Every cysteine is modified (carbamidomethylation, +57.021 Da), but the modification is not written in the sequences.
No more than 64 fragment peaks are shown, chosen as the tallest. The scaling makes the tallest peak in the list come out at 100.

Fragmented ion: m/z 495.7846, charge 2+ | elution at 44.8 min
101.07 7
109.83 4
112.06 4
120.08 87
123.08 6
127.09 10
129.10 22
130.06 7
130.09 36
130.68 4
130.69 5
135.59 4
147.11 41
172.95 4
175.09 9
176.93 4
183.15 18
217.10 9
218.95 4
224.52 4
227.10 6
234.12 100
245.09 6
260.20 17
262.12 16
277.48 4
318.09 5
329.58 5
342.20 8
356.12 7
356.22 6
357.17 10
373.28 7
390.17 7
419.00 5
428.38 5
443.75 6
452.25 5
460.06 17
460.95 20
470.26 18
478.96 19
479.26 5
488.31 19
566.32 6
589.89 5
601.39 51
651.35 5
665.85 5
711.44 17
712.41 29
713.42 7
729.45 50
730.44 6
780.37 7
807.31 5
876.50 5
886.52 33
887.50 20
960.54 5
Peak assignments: 147.11 [y1] | 260.20 [y2] | 373.28 [y3] | 488.31 [y4] | 601.39 [y5] | 729.45 [y6] | 262.12 [b2] | 390.17 [b3] | 129.10 [y1-H2O] | 130.09 [y1-NH3] | 711.44 [y6-H2O] | 356.22 [y6-H2O++] | 245.09 [b2-NH3] | 234.12 [a2] | 357.17 [internal-QLD] | 470.26 [internal-QLDL] | 101.07 [immonium Q] | 120.08 [immonium F]
Proposed peptide: NFQLDLIK, very strong
Bonds covered: 6 of 7; Organism: Bacillus subtilis; Precursor neutral mass: 989.555 Da

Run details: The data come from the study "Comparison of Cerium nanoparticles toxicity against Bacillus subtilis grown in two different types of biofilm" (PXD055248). The sample material stems from Bacillus subtilis. Recorded for this sample: strain: NCIB3610. The digestion used trypsin. Mass spectrometer: Q Exactive.